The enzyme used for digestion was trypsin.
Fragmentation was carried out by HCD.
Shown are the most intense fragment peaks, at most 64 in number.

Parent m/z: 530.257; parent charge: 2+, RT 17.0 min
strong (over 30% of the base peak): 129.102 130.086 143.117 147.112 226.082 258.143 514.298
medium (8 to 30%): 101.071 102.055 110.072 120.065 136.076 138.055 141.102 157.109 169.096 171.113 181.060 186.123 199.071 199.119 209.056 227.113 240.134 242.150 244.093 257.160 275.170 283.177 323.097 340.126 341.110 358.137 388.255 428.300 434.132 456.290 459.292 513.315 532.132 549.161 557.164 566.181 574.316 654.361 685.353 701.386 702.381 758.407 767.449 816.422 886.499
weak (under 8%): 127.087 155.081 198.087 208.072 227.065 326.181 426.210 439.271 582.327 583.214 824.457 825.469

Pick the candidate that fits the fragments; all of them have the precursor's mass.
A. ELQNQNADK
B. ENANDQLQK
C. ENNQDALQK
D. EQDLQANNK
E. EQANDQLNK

C. Looking at matched b and y ions, we get 1 for A, 5 for B, 9 for C, 1 for D and 1 for E.

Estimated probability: 0.99
Fragment ions:
- 147.112: y1
- 275.170: y2
- 388.255: y3
- 459.292: y4
- 574.316: y5
- 702.381: y6
- 816.422: y7
- 244.093: b2
- 358.137: b3
- 129.102: y1-H2O
- 130.086: y1-NH3
- 257.160: y2-H2O
- 258.143: y2-NH3
- 685.353: y6-NH3
- 226.082: b2-H2O
- 227.065: b2-NH3
- 340.126: b3-H2O
- 341.110: b3-NH3
- 583.214: b5-H2O
- 102.055: a1
- 101.071: Imm-Q